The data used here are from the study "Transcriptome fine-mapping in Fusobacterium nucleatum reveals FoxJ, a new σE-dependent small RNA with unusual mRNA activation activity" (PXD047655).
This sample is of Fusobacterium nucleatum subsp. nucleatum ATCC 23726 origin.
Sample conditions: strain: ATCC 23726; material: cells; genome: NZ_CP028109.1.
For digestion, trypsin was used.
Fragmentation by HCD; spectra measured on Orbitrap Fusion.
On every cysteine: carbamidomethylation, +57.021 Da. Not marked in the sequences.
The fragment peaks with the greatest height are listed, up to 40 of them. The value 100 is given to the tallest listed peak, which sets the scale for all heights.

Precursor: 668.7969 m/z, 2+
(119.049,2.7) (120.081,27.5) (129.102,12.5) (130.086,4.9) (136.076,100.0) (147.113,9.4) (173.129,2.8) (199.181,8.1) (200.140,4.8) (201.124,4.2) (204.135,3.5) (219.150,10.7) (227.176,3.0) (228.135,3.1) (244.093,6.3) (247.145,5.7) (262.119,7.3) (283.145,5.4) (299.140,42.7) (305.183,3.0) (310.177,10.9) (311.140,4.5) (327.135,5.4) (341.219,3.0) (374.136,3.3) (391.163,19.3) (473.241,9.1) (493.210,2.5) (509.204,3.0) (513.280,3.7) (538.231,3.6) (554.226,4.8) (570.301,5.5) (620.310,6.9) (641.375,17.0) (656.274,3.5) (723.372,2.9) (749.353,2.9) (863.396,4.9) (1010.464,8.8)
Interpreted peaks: 147.113 y1+ +K, 310.177 y2+ +Y, 473.241 y3+ +Y, 620.310 y4+ +F, 749.353 y5+ +E, 863.396 y6+ +N, 1010.464 y7+ +F, 327.135 b2+ +YY, 129.102 y1-H2O+, 130.086 y1-NH3+, 299.140 a2+, 244.093 int(NE), 262.119 int(FN), 283.145 int(YF-CO), 311.140 int(YF), 391.163 int(FNE), 538.231 int(FNEF), 554.226 int(YFNE), 120.081 immonium F, 136.076 immonium Y
Proposed peptide: YYFNEFYYK [confident, 99%]
PTMs: none | Bond coverage: 7 of 8 | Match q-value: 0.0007 | Taxon: Fusobacterium nucleatum | Measured neutral mass: 1335.579 Da | Order not shown by the fragments: none